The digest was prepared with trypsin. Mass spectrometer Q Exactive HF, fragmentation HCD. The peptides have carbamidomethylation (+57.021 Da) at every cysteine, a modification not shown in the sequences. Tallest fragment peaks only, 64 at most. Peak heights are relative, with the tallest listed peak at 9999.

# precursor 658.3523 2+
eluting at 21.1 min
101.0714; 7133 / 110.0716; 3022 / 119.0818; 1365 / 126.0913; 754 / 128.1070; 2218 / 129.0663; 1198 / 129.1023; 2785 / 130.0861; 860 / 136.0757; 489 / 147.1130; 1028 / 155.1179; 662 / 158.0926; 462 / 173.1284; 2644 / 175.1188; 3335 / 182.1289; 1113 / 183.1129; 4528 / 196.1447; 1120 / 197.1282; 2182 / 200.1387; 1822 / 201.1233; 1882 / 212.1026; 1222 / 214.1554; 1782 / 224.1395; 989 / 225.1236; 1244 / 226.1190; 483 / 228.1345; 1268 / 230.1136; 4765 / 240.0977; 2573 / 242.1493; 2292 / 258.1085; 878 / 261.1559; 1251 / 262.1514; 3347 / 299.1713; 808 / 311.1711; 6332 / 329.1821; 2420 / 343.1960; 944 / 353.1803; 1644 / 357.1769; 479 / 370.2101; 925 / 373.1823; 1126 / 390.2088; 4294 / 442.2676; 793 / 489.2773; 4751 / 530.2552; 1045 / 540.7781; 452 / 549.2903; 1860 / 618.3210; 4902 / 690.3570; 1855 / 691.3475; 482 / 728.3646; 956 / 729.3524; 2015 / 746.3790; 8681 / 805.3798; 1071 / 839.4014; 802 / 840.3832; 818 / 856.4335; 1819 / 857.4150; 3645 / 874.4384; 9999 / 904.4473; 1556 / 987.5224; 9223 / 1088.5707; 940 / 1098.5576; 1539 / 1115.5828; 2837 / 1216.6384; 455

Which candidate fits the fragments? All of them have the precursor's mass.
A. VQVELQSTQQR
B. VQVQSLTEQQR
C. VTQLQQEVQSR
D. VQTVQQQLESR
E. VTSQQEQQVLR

The answer is VTQLQQEVQSR, option C.

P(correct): 99%
Labelled peaks:
m/z 874.4384: y(7)
m/z 987.5224: y(8)
m/z 746.3790: y(6)
m/z 101.0714: Imm-Q
m/z 311.1711: b(3)-H2O
m/z 618.3210: y(5)
m/z 230.1136: internal-TQ
m/z 489.2773: y(4)
m/z 183.1129: b(2)-H2O
m/z 390.2088: y(3)
m/z 857.4150: y(7)-NH3
m/z 262.1514: y(2)
m/z 175.1188: y(1)
m/z 1115.5828: y(9)
m/z 173.1284: a(2)
m/z 240.0977: internal-QE-H2O
m/z 329.1821: b(3)
m/z 242.1493: internal-QL
m/z 729.3524: y(6)-NH3
m/z 201.1233: b(2)
m/z 549.2903: y(9)-H2O²⁺
m/z 200.1387: internal-VQ-CO
m/z 856.4335: y(7)-H2O
m/z 214.1554: internal-QL-CO
m/z 1098.5576: y(9)-NH3
m/z 228.1345: internal-VQ
m/z 212.1026: internal-TQ-H2O
m/z 373.1823: y(3)-NH3
m/z 728.3646: y(6)-H2O
m/z 343.1960: internal-TQL
m/z 370.2101: internal-QLQ
m/z 258.1085: internal-QE
m/z 442.2676: b(4)
m/z 357.1769: internal-QEV
m/z 158.0926: y(1)-NH3
m/z 1216.6384: y(10)